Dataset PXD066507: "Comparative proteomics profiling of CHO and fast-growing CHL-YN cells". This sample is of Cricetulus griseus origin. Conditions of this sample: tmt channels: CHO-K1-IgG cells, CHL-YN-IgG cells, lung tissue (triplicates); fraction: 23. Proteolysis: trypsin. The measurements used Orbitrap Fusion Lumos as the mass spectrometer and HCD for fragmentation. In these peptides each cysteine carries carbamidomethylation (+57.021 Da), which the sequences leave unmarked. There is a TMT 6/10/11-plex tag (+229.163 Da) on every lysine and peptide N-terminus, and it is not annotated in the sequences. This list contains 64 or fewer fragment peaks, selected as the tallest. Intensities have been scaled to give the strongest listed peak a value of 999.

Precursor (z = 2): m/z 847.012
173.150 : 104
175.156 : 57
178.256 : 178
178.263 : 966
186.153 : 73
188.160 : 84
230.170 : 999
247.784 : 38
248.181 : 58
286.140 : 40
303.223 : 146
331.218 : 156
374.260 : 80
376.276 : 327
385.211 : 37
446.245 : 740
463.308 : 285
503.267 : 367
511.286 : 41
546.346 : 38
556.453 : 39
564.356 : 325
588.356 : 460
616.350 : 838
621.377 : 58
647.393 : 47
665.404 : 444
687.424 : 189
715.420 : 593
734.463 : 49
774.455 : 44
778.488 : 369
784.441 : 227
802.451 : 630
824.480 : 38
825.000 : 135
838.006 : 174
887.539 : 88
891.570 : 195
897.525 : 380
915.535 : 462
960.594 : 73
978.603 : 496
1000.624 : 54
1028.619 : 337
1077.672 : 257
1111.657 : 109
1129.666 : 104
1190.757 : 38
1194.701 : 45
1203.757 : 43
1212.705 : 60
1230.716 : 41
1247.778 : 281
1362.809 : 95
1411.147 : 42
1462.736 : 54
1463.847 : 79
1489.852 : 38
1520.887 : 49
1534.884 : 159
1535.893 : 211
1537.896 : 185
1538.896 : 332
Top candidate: TDGLVSLLTTSK - very high, 99%
Modifications: only the fixed ones
Elemental formula: C69[13C]8H135N15[15N]2O24
Calculated mass: 1692.0075 Da
Intensity explained: 77%
Observed mass: 1692.009 Da
Order not shown by the fragments: none
Matched peaks: whole tag 230.170; b4+ 616.350; b2+ 446.245; b6+ 802.451; b5+ 715.420; y7+ 978.603; b7+ 915.535; a4+ 588.356; y4+ 665.404; b7-H2O+ 897.525; y5+ 778.488; b3+ 503.267; b8+ 1028.619; y1+ 376.276; y3+ 564.356; y2+ 463.308; y10+ 1247.778; y8+ 1077.672; b6-H2O+ 784.441; y6+ 891.570; a5+ 687.424; p-H2O++ 838.006; b1+ 331.218; a1+ 303.223; b9-H2O+ 1111.657; b9+ 1129.666; y11+ 1362.809; a7+ 887.539; y7-H2O+ 960.594; b10-H2O+ 1212.705; a8+ 1000.624; y4-H2O+ 647.393; a6+ 774.455; b10+ 1230.716; internal-DGL 286.140; y9+ 1190.757; y3-H2O+ 546.346; internal-DGLV 385.211